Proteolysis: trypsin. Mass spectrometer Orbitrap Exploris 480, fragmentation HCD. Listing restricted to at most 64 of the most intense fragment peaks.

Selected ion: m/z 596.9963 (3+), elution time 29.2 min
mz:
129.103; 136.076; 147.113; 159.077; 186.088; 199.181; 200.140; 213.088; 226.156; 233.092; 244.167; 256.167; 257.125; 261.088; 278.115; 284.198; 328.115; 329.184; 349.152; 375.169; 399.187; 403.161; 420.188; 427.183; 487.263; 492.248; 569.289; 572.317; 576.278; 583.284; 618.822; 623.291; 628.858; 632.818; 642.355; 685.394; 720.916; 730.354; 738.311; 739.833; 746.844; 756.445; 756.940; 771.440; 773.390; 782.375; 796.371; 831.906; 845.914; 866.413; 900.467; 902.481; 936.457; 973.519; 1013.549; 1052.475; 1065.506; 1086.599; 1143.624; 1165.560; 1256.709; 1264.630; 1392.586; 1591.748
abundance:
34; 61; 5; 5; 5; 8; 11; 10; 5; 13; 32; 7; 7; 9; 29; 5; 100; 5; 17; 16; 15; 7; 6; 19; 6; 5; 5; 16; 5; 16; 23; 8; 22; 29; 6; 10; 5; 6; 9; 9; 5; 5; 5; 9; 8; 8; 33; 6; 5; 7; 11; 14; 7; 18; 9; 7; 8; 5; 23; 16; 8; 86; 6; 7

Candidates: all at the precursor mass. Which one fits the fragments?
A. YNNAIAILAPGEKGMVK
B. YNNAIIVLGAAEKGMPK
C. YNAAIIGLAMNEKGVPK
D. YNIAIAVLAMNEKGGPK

YNAAIIGLAMNEKGVPK, option C. b and y ions that find a matching peak: 4 for A, 5 for B, 17 for C and 6 for D.

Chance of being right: 0.99
Marked peaks: 129.10 y1-18, 136.08 Imm-Y, 147.11 y1, 226.16 y2-18, 244.17 y2, 256.17 y5-17^2+, 257.13 NAA internal, 261.09 b2-17, 278.12 b2, 284.20 IIG internal, 349.15 b3, 403.16 b4-17, 420.19 b4, 487.26 y9^2+, 572.32 y11^2+, 628.86 y12^2+, 685.39 y13^2+, 720.92 y14^2+, 756.45 y15^2+, 771.44 y7, 902.48 y8, 973.52 y9, 1086.60 y10, 1143.62 y11, 1256.71 y12